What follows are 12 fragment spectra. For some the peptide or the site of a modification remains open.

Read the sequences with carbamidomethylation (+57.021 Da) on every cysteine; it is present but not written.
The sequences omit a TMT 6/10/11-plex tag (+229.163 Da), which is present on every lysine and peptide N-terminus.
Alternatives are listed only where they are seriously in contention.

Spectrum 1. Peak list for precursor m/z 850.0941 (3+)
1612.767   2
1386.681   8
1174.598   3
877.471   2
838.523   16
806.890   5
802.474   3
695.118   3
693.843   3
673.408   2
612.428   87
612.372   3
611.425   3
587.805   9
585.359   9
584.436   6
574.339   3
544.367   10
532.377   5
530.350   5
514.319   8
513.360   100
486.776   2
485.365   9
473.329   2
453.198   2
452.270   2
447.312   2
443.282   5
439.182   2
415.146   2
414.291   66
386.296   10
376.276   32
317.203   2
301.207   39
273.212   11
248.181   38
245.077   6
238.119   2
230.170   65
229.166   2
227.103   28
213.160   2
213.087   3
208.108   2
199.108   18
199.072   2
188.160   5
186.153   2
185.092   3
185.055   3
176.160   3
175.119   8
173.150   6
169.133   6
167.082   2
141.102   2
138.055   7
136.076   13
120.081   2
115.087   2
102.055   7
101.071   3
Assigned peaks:
376.276 → y1 +K
532.377 → y2 +R
301.207 → b1 +A
414.291 → b2 +L
513.360 → b3 +V
612.428 → b4 +V
838.523 → b6 +PE
486.776 → y6-H3PO4^2
1174.598 → y8-H3PO4
587.805 → y8-H3PO4^2
1386.681 → y10-H3PO4
693.843 → y10-H3PO4^2
1612.767 → y12-H3PO4
806.890 → y12-H3PO4^2
273.212 → a1
386.296 → a2
485.365 → a3
584.436 → a4
185.092 → internal PD-CO
199.108 → internal PE-CO
213.087 → internal PD
213.160 → internal LV
227.103 → internal PE
415.146 → internal PDSD
439.182 → internal PEPD
453.198 → internal PEPE
101.071 → imm. Q
102.055 → imm. E
230.170 → cleaved tag
Ranked matches:
1. ALVVPEPEPDSDS[Phospho]NQERK | 0.90
2. ALVVPEPEPDS[Phospho]DSNQERK | 0.10
Calculated monoisotopic mass: 2547.2624 Da

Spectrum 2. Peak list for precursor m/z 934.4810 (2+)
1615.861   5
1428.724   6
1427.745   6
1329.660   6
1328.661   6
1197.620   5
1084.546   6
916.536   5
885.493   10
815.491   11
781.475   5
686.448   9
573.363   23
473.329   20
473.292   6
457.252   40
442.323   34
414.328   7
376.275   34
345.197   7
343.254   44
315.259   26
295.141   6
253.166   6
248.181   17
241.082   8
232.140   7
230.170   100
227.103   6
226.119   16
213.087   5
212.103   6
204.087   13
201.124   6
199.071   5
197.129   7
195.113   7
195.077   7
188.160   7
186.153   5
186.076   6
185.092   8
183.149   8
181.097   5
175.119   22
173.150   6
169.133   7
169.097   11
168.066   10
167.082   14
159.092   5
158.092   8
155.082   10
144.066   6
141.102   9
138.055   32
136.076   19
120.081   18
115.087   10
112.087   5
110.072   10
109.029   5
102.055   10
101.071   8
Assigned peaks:
175.119 → y1 +R
232.140 → y2 +G
457.252 → y4 +PQ
343.254 → b1 +L
442.323 → b2 +V
573.363 → b3 +M
686.448 → b4 +L
815.491 → b5 +E
916.536 → b6 +T
158.092 → y1-NH3
1084.546 → y10-H3PO4
1197.620 → y11-H3PO4
1328.661 → y12-H3PO4
315.259 → a1
414.328 → a2
885.493 → prec-H3PO4^2
101.071 → imm. Q
102.055 → imm. E
112.087 → imm. R-NH3
230.170 → cleaved tag
1329.660 → y12-H3PO4 iso1
Ranked matches:
1. LVMLETLSQS[Phospho]PQGR | 0.75
2. LVMLETLS[Phospho]QSPQGR | 0.20

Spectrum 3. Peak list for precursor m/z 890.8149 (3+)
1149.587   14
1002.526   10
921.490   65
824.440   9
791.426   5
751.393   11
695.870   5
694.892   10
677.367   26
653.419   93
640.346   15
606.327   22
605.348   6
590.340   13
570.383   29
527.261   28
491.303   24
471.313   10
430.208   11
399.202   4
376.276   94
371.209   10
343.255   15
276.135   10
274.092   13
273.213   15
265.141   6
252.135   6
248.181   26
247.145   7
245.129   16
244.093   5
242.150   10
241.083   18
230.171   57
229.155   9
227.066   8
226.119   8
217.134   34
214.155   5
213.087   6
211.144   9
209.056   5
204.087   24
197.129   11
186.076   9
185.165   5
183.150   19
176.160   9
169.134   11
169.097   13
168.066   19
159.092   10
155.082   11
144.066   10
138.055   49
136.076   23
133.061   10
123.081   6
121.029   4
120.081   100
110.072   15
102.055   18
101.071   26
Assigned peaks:
376.276 → y1 +K
491.303 → y2 +D
606.327 → y3 +D
677.367 → y4 +A
824.440 → y5 +F
921.490 → y6 +P
343.255 → b1 +I
471.313 → b2 +Q
570.383 → b3 +V
751.393 → b4 +T[Phospho]
1002.526 → b7 +PPG
1149.587 → b8 +F
653.419 → b4-H3PO4
155.082 → internal PG
183.150 → internal LP-CO
211.144 → internal LP
214.155 → internal QL-CO
217.134 → internal PF-CO
242.150 → internal QL
245.129 → internal PF
247.145 → internal VF
252.135 → internal PPG
276.135 → internal FQ
399.202 → internal PPGF
430.208 → internal PGFQ
527.261 → internal PPGFQ
640.346 → internal PPGFQL
101.071 → imm. Q
120.081 → imm. F
230.171 → cleaved tag
Ranked matches:
1. IQVT[Phospho]PPGFQLVFLPFADDK | 0.99
Calculated monoisotopic mass: 2669.4276 Da

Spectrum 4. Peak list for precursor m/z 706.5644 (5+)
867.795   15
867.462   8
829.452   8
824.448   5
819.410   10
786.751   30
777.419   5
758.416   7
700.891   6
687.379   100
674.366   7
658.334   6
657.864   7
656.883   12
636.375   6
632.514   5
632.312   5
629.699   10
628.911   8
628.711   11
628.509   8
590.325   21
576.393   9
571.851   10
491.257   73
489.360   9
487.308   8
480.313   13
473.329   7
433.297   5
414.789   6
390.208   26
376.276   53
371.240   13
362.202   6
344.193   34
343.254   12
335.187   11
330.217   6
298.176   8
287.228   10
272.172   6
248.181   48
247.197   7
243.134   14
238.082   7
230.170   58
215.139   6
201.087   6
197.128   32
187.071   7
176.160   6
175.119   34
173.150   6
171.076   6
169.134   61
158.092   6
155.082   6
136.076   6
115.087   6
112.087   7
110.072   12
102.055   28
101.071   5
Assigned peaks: no ion series assigned
Ranked matches: unassigned

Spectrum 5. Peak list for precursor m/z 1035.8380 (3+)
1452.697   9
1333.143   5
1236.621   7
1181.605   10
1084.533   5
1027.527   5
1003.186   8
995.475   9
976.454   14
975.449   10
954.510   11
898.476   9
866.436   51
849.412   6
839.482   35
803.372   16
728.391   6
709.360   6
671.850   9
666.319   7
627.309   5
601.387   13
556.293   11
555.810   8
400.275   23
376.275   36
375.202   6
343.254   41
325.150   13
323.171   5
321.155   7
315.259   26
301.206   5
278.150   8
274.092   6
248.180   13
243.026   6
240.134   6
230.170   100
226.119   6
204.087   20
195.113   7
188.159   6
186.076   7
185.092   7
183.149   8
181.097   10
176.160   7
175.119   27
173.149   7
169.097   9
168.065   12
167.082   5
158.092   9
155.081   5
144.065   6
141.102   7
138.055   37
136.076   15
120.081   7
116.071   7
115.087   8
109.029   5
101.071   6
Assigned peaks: no ion series assigned
Ranked matches: unidentified

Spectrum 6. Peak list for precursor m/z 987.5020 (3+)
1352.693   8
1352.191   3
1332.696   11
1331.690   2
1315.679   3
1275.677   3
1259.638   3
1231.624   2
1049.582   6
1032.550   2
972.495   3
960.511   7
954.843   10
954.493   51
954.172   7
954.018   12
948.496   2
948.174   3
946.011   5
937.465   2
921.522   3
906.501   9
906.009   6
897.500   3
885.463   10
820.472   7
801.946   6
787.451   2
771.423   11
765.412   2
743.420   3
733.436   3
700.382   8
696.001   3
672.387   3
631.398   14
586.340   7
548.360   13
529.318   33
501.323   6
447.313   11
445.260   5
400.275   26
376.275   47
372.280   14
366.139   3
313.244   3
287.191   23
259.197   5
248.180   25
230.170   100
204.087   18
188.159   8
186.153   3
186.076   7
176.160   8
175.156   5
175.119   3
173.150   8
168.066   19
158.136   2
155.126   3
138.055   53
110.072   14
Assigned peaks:
376.275 → y1 +K
447.313 → y2 +A
548.360 → y3 +T
733.436 → y5 +GQ
820.472 → y6 +S
921.522 → y7 +T
1049.582 → y8 +Q
1275.677 → y10 +PE
1332.696 → y11 +G
954.018 → y16^2
287.191 → b1 +G
400.275 → b2 +L
529.318 → b3 +E
586.340 → b4 +G
700.382 → b5 +N
771.423 → b6 +A
885.463 → b7 +N
1032.550 → y8-NH3
1315.679 → y11-NH3
1259.638 → b11-H3PO4
259.197 → a1
372.280 → a2
501.323 → a3
672.387 → a5
743.420 → a6
954.172 → prec-H3PO4^3
110.072 → imm. H
230.170 → cleaved tag
954.493 → prec-H3PO4^3 iso1
954.843 → prec-H3PO4^3 iso2
Ranked matches:
1. GLEGNANS[Phospho]PAHLRGPEQTSGQTAK as its M+2 isotope | 0.99
Calculated monoisotopic mass: 2957.4762 Da

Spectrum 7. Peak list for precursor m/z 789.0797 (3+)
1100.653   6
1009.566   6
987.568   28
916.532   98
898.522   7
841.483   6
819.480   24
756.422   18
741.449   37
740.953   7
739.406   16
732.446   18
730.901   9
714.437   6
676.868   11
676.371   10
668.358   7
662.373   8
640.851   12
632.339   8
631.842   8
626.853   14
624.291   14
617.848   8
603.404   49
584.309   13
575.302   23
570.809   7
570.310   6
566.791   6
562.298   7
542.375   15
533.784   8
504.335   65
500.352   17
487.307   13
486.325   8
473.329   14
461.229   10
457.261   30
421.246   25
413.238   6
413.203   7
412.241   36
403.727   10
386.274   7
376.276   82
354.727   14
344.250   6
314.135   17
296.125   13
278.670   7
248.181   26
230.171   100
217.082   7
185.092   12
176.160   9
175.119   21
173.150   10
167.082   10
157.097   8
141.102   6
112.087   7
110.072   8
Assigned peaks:
376.276 → y1 +K
504.335 → y2 +Q
603.404 → y3 +V
732.446 → y4 +E
819.480 → y5 +S
916.532 → y6 +P
987.568 → y7 +A
1100.653 → y8 +I
386.274 → b1 +R
542.375 → b2 +R
461.229 → b5^2 +PS[Phospho]D
486.325 → y2-H2O
487.307 → y2-NH3
714.437 → y4-H2O
898.522 → y6-H2O
354.727 → b4-H3PO4^2
412.241 → b5-H3PO4^2
533.784 → b7-H3PO4^2
584.309 → b8-H3PO4^2
624.291 → b8-H2O^2
640.851 → b9-H3PO4^2
676.371 → b10-H3PO4^2
756.422 → prec-H3PO4^3
157.097 → internal PS-CO
167.082 → internal PS-H2O
185.092 → internal PS
217.082 → internal SE
296.125 → internal PSE-H2O
314.135 → internal PSE
413.203 → internal PSEV
112.087 → imm. R-NH3
230.171 → cleaved tag
676.868 → b10-H3PO4^2 iso1
Ranked matches:
1. RRPS[Phospho]DENTIAPSEVQK | 0.98
Calculated monoisotopic mass: 2364.2204 Da

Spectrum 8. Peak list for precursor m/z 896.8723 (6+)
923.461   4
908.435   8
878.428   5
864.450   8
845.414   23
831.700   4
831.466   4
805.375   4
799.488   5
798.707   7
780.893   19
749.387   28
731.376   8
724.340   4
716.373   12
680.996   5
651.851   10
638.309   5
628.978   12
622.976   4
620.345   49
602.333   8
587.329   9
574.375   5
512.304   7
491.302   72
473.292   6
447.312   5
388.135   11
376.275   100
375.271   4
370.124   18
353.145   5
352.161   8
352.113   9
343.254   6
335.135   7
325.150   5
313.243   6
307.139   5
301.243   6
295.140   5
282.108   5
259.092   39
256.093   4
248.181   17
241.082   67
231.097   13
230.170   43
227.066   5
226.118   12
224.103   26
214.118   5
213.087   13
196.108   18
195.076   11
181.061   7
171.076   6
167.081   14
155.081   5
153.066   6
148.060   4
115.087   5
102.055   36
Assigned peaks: no ion series assigned
Ranked matches: unknown

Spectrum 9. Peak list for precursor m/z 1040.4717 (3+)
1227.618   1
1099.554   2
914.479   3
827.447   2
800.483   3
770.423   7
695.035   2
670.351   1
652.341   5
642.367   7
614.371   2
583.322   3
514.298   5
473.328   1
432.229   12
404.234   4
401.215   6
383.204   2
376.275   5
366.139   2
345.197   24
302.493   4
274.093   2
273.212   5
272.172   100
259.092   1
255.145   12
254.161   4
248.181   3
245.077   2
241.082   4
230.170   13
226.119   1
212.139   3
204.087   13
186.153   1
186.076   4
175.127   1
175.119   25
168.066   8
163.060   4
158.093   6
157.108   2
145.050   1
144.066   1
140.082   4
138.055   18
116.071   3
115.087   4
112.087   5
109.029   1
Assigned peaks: no ion series assigned
Ranked matches: unidentified

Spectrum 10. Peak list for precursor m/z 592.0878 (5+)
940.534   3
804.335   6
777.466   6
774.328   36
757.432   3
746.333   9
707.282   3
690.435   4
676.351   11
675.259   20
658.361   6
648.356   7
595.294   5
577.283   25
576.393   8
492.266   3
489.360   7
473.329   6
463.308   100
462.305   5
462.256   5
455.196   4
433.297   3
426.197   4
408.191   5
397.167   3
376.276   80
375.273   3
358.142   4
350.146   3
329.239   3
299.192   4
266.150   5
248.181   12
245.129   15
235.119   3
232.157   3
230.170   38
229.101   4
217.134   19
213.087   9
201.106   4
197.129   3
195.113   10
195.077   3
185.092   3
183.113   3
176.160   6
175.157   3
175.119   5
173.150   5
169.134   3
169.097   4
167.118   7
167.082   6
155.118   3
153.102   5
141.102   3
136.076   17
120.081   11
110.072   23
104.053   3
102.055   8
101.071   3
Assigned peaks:
376.276 → y1 +K
463.308 → y2 +S
232.157 → y2^2
576.393 → y3 +I
690.435 → y4 +N
777.466 → y5 +S
940.534 → y6 +Y
397.167 → b1 +S[Phospho]
675.259 → b3 +YD
774.328 → b4 +V
462.256 → b2-H3PO4
577.283 → b3-H3PO4
676.351 → b4-H3PO4
746.333 → a4
167.118 → internal PP-CO
169.134 → internal VP-CO
185.092 → internal PD-CO
195.113 → internal PP
197.129 → internal VP
201.106 → internal PM-CO
213.087 → internal PD
217.134 → internal PF-CO
229.101 → internal PM
235.119 → internal HP
245.129 → internal PF
350.146 → internal PDH
358.142 → internal PME
408.191 → internal PFY
455.196 → internal PPME
707.282 → internal PMEPDH
102.055 → imm. E
104.053 → imm. M
110.072 → imm. H
120.081 → imm. F
136.076 → imm. Y
230.170 → cleaved tag
Ranked matches:
1. S[Phospho]YDVPPPPMEPDHPFYSNISK as its M+1 isotope | 0.99
Calculated monoisotopic mass: 2954.3967 Da

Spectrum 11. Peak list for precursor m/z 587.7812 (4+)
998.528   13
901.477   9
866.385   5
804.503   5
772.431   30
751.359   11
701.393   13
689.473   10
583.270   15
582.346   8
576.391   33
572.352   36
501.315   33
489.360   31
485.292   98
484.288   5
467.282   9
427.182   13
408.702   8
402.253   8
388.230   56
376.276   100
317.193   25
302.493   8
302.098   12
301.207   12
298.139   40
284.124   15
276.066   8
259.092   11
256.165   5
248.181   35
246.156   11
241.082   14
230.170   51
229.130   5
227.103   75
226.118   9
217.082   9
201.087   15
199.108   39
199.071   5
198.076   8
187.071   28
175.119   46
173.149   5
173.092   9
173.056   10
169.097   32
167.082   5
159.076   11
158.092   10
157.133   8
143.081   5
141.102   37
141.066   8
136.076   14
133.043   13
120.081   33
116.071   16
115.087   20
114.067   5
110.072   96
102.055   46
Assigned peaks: no ion series assigned
Ranked matches: unassigned

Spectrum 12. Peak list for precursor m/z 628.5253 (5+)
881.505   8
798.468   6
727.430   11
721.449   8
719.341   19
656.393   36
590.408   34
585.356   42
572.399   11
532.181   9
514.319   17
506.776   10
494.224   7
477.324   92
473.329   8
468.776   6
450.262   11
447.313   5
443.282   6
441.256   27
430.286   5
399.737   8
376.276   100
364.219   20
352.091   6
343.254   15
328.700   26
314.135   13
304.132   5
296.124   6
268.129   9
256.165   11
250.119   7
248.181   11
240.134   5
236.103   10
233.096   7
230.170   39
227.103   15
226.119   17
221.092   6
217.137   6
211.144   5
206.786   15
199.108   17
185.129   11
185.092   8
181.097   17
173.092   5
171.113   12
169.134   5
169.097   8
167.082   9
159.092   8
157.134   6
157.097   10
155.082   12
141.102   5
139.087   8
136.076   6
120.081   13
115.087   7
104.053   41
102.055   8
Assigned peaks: no ion series assigned
Ranked matches: unassigned

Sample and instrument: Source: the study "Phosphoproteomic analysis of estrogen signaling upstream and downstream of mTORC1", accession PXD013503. The sample was prepared from Homo sapiens. Cells digested with trypsin, TMT-labelled, phosphopeptide-enriched and fractionated; LC-MS/MS on a Q Exactive. The instrument was Q Exactive.